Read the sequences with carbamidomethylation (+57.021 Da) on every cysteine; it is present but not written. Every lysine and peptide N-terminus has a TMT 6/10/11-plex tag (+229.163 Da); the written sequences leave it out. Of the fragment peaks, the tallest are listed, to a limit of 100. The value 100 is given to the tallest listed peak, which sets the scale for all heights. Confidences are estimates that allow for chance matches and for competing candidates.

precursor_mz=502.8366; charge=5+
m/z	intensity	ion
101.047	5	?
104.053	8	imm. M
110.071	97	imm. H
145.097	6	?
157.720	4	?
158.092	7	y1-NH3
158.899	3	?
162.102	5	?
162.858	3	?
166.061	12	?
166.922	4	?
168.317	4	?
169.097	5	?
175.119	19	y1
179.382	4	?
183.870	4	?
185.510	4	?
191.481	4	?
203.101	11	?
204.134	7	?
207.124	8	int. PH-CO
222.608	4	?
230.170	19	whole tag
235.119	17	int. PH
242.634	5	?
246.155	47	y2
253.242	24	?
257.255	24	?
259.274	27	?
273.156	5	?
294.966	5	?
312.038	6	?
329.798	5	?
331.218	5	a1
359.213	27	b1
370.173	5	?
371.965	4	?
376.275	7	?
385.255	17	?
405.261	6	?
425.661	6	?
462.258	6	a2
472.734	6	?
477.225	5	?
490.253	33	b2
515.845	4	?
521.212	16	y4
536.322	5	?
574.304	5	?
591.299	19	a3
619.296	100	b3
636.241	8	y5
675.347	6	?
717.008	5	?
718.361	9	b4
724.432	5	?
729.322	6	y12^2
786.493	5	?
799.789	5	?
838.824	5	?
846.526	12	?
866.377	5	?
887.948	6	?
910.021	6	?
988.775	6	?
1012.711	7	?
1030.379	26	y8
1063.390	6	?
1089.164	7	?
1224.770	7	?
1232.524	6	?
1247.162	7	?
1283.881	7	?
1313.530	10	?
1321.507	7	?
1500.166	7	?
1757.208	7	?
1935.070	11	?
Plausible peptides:
1) EMEVPHTATVRPCHDCDAR [0.99]
Modifications: only the fixed ones; Calculated monoisotopic mass: 2509.1463 Da; Cleavages seen: 10 of 18; Source protein: Uncharacterized protein (AM593_08280, A0A3L5TT80); Species: Mytilus galloprovincialis; Measured neutral mass: 2509.147 Da

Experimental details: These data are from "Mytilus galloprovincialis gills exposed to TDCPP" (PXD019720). The sample derives from Mytilus galloprovincialis. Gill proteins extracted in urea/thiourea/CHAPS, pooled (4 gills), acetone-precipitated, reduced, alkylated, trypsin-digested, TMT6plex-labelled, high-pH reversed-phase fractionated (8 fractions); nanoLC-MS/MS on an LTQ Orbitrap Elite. Sample conditions: run type: fraction series; material: gills; mixed conditions: control, solvent control (acetone) and TDCPP 10 µg/L at 7 and 28 days; extract: high pH reversed-phase peptide fraction; fraction: fraction 2. Proteins were digested with trypsin. Instrument used: LTQ Orbitrap Elite.